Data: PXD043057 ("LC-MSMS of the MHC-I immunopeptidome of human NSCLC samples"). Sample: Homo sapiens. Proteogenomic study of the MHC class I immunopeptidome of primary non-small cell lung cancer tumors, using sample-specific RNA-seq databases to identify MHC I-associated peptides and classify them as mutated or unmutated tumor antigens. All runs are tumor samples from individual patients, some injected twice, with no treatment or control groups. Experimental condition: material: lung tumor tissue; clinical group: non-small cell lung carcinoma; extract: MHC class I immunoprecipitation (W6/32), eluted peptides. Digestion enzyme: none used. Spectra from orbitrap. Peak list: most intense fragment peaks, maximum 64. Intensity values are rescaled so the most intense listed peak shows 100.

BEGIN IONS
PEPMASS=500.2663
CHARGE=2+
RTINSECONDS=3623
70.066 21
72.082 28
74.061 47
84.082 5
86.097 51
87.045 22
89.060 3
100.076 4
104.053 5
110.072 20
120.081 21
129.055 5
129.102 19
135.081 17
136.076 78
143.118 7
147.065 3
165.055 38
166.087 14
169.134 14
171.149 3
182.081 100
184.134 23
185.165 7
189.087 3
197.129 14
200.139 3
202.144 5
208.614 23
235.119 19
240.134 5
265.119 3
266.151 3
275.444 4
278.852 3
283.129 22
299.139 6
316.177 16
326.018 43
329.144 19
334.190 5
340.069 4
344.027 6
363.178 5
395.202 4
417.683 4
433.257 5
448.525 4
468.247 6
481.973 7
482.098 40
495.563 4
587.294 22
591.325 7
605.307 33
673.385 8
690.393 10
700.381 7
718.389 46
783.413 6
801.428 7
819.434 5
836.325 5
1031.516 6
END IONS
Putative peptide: HPVVGDLTY-(amid) (99%)
PTMs: amidation on the C-terminus | Chemical formula: C46H70N12O13 | Theoretical neutral mass: 998.5185 Da | Error: -0.5 ppm | Bonds covered: 6 of 8 | Protein match: RNA pseudouridylate synthase domain-containing protein 1 (RPUSD1, Q9UJJ7) | Residues: 185-193 | Observed mass: 998.518 Da
Peak labels: 136.076 Y immonium, 86.097 L/I immonium, 74.061 T immonium, 718.389 b(7), 605.307 b(6), 72.082 V immonium, 587.294 b(6)-H2O, 70.066 P immonium, 110.072 H immonium, 235.119 b(2), 316.177 b(3)-H2O, 690.393 a(7), 801.428 b(8)-H2O, 700.381 b(7)-H2O, 468.247 internal PVVGD, 334.190 b(3), 819.434 b(8), 433.257 b(4)